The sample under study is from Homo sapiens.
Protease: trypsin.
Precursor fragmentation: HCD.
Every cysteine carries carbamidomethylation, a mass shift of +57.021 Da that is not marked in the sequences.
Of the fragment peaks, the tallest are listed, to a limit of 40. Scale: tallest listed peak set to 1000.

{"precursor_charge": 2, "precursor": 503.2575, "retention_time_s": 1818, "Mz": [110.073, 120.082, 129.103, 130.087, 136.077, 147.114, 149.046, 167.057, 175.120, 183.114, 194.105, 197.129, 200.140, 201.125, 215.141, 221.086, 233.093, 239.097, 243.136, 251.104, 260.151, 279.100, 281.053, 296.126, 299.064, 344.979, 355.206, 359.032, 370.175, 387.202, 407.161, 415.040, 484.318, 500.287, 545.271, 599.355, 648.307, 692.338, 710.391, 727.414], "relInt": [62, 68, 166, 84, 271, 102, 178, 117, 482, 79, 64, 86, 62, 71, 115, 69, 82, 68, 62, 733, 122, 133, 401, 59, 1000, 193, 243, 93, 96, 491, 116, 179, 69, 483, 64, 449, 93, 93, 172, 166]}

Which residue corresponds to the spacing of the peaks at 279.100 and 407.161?
The residue matching the gap of 128.061 is glutamine (Q), residue mass 128.059.

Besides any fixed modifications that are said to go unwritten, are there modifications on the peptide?
Yes, list deamidation on N1.

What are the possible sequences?
  N[Deamidated]YQVLPDR: 99%

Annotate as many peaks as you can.
175.120 -> y1, 387.202 -> y3, 500.287 -> y4, 599.355 -> y5, 727.414 -> y6, 279.100 -> b2, 407.161 -> b3, 370.175 -> y3-NH3, 710.391 -> y6-NH3, 355.206 -> y6-H2O++, 251.104 -> a2, 136.077 -> imm. Y

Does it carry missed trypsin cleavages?
No.